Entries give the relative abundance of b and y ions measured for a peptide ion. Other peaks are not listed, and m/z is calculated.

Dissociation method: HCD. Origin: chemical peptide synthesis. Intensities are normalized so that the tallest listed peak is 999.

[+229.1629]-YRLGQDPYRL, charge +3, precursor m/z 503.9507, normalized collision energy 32
[132.102]=10 <y1>
[274.663]=20 <y4(2+)>
[275.171]=30 <b2(2+)>
[424.253]=20 <b5(2+)>
[451.266]=10 <y3>
[481.259]=40 <y8(2+)>
[481.766]=999 <b6(2+)>
[530.293]=50 <b7(2+)>
[548.319]=410 <y4>
[611.825]=40 <b8(2+)>
[663.346]=20 <y5>

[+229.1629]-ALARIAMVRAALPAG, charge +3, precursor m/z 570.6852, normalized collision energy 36
[244.129]=999 <y3>
[301.207]=62 <b1>
[321.218]=437 <b4(2+)>
[414.291]=125 <b2>
[478.799]=125 <b7(2+)>
[485.328]=125 <b3>
[528.333]=62 <b8(2+)>
[641.903]=62 <b10(2+)>
[677.421]=125 <b11(2+)>
[705.424]=62 <y14(2+)>
[733.963]=125 <b12(2+)>
[754.457]=62 <y8>
[885.497]=62 <y9>
[956.535]=187 <y10>
[1069.619]=187 <y11>

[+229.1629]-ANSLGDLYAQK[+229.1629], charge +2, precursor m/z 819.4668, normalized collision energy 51
[301.207]=999 <b1>
[376.276]=310 <y1>
[415.250]=859 <b2>
[502.282]=679 <b3>
[504.334]=100 <y2>
[575.371]=90 <y3>
[615.366]=150 <b4>
[672.388]=170 <b5>
[738.435]=30 <y4>
[787.415]=969 <b6>
[900.499]=50 <b7>

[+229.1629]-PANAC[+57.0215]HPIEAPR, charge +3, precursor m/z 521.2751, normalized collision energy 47
[175.119]=250 <y1>
[272.172]=230 <y2>
[327.223]=20 <b1>
[341.698]=20 <y6(2+)>
[343.209]=460 <y3>
[398.260]=350 <b2>
[440.718]=30 <b6(2+)>
[472.251]=380 <y4>
[489.245]=20 <b7(2+)>
[512.303]=999 <b3>
[583.340]=549 <b4>
[585.336]=320 <y5>
[682.388]=659 <y6>
[743.371]=300 <b5>
[819.447]=50 <y7>
[880.430]=20 <b6>
[979.478]=10 <y8>
[1164.558]=10 <y10>

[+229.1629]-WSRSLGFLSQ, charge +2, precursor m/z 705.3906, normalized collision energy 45
[147.076]=999 <y1>
[234.108]=876 <y2>
[347.193]=31 <y3>
[416.250]=845 <b1>
[430.253]=61 <b5(2+)>
[458.764]=476 <b6(2+)>
[503.282]=384 <b2>
[532.298]=338 <b7(2+)>
[588.840]=61 <b8(2+)>
[632.356]=61 <b9(2+)>
[659.383]=154 <b3>
[664.366]=46 <y6>
[746.415]=77 <b4>
[859.499]=46 <b5>
[916.520]=369 <b6>
[994.532]=215 <y9>
[1063.589]=246 <b7>

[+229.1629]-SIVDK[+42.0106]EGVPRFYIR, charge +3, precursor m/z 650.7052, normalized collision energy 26
[175.119]=190 <y1>
[407.747]=30 <b5(2+)>
[430.286]=30 <b2>
[472.269]=40 <b6(2+)>
[500.779]=30 <b7(2+)>
[504.293]=380 <y8(2+)>
[529.355]=30 <b3>
[644.382]=450 <b4>
[653.867]=999 <y10(2+)>
[676.890]=40 <b10(2+)>
[760.915]=30 <y12(2+)>
[817.457]=30 <y13(2+)>
[831.956]=90 <b12(2+)>
[888.498]=240 <b13(2+)>
[943.530]=100 <b6>
[1000.551]=30 <b7>

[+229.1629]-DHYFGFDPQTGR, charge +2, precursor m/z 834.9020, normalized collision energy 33
[175.119]=40 <y1>
[333.188]=10 <y3>
[345.197]=150 <b1>
[482.256]=110 <b2>
[556.256]=30 <b7(2+)>
[558.299]=999 <y5>
[645.319]=100 <b3>
[792.388]=50 <b4>
[849.409]=30 <b5>
[877.416]=30 <y8>
[996.478]=20 <b6>
[1024.485]=30 <y9>
[1111.505]=280 <b7>
[1187.548]=20 <y10>
[1324.607]=30 <y11>

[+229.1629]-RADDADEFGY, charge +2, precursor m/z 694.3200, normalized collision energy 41
[182.081]=240 <y1>
[239.103]=160 <y2>
[437.217]=999 <b6(2+)>
[501.738]=230 <b7(2+)>
[572.335]=130 <b3>
[687.362]=270 <b4>
[873.426]=649 <b6>
[1002.469]=200 <b7>

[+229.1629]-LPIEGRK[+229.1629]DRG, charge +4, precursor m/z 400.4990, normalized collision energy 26
[306.521]=999 <y6(3+)>
[343.254]=400 <b1>
[419.581]=200 <y9(3+)>
[456.619]=100 <b8(3+)>
[553.391]=100 <b3>
[628.867]=100 <y9(2+)>
[682.434]=400 <b4>

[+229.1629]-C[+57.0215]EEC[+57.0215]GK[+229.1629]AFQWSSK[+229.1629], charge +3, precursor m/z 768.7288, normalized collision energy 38
[376.276]=549 <y1>
[390.201]=410 <b1>
[463.308]=569 <y2>
[519.243]=350 <b2>
[550.340]=999 <y3>
[611.802]=599 <b6(2+)>
[647.320]=529 <b7(2+)>
[648.286]=350 <b3>
[720.854]=450 <b8(2+)>
[736.419]=829 <y4>
[748.935]=140 <y9(2+)>
[784.884]=669 <b9(2+)>
[808.317]=110 <b4>
[828.950]=190 <y10(2+)>
[864.478]=320 <y5>
[865.338]=70 <b5>
[877.923]=140 <b10(2+)>
[893.472]=140 <y11(2+)>
[921.439]=120 <b11(2+)>
[957.993]=150 <y12(2+)>
[964.955]=40 <b12(2+)>
[1011.546]=300 <y6>
[1082.583]=210 <y7>
[1222.596]=50 <b6>
[1293.633]=30 <b7>
[1440.702]=30 <b8>

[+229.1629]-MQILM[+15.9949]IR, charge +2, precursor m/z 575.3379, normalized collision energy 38
[175.119]=999 <y1>
[288.203]=220 <y2>
[361.211]=350 <b1>
[435.238]=20 <y3>
[489.269]=639 <b2>
[602.353]=709 <b3>
[661.407]=20 <y5>
[715.437]=450 <b4>
[789.465]=40 <y6>
[862.473]=70 <b5>